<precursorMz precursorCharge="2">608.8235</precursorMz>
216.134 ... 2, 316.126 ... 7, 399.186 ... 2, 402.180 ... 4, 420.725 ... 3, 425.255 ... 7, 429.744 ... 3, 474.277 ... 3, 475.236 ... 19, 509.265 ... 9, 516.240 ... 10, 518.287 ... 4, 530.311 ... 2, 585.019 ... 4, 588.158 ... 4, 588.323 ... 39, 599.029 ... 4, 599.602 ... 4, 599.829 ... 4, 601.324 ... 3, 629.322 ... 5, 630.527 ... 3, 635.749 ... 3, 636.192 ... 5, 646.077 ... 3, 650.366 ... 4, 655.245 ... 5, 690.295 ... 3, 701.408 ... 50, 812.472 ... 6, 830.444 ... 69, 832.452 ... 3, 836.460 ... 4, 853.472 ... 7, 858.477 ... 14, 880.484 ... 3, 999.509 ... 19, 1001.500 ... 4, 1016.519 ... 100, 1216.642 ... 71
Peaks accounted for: 316.126 = WE internal; 475.236 = y3; 516.240 = b4; 518.287 = b8++; 588.323 = y4; 601.324 = a5; 629.322 = b5; 701.408 = y5; 830.444 = y6; 1016.519 = y7; 1216.642 = prec
Call: SIWEILHRY, 99%
Chemical formula: C58H85N15O14
Monoisotopic mass: 1215.6400 Da
Matched intensity: 73%
Backbone bonds with an ion: 6 of 8
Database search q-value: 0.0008
Protein match: Cytochrome b5 domain-containing protein 1 (CYB5D1, Q6P9G0)
Species: Homo sapiens
Measured neutral mass: 1215.632 Da
Order not shown by the fragments: S1-I2, H7-R8

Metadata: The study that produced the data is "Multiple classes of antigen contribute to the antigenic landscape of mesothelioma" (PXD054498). The sample analysed here came from Homo sapiens. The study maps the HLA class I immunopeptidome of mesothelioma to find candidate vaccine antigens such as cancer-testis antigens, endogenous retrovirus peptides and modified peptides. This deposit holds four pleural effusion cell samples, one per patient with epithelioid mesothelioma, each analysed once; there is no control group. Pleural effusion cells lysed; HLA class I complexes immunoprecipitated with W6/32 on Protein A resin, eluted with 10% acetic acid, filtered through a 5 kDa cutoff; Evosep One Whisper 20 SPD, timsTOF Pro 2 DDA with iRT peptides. Sample conditions: material: pleural effusion cells; clinical group: epithelioid malignant pleural mesothelioma; extract: HLA class I peptides (W6/32 immunoprecipitation). Protease: none. Instrument for these spectra: Bruker Daltonics timsTOF series.